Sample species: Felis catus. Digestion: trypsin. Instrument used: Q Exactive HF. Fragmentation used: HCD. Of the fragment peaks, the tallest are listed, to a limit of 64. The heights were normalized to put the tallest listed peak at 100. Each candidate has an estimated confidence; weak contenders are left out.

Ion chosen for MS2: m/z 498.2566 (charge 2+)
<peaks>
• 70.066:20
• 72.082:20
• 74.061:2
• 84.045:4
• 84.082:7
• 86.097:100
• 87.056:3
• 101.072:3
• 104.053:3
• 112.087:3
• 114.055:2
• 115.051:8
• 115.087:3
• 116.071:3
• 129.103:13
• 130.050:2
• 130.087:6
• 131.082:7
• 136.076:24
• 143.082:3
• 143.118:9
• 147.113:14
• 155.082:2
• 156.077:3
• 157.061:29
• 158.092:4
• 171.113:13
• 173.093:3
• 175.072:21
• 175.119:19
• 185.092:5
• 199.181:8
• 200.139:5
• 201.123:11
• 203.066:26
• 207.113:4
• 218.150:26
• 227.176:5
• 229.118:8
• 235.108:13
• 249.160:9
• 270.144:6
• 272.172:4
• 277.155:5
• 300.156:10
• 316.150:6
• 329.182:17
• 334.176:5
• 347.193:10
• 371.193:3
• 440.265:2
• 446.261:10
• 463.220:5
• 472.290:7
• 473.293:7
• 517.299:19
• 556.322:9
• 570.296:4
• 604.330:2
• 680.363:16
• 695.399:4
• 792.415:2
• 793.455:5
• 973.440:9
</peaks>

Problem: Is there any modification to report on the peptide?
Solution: Modifications to report: none.

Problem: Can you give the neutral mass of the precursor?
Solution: By the relation M = (m/z − 1.00728) × 2, M is 994.499 Da.

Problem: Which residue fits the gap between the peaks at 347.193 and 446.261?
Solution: They sit 99.068 apart, and that matches valine (V) (residue mass 99.068).

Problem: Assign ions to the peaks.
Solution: y1 at 147.113; y2 at 218.150; y3 at 347.193; y4 at 446.261; y5 at 517.299; y6 at 680.363; b2 at 203.066; b3 at 316.150; y1-H2O at 129.103; y1-NH3 at 130.087; y2-H2O at 200.139; y2-NH3 at 201.123; y3-H2O at 329.182; a2 at 175.072; AV-CO internal at 143.118; AV internal at 171.113; YA-CO internal at 207.113; DL internal at 229.118; YA internal at 235.108; LY-CO internal at 249.160; LY internal at 277.155; AVE internal at 300.156; YAV internal at 334.176; AVEA internal at 371.193; DLYA internal at 463.220; imm(V) at 72.082; imm(E-H2O) at 84.045; imm(K-NH3) at 84.082; imm(L/I) at 86.097; imm(Y) at 136.076

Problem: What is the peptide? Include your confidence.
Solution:
#1 SDLYAVEAK (99%)

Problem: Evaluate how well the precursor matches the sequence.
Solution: m/z calculated: 498.2558. Resulting error: +1.5 ppm.

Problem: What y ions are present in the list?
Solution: y1, y2, y3, y4, y5 and y6.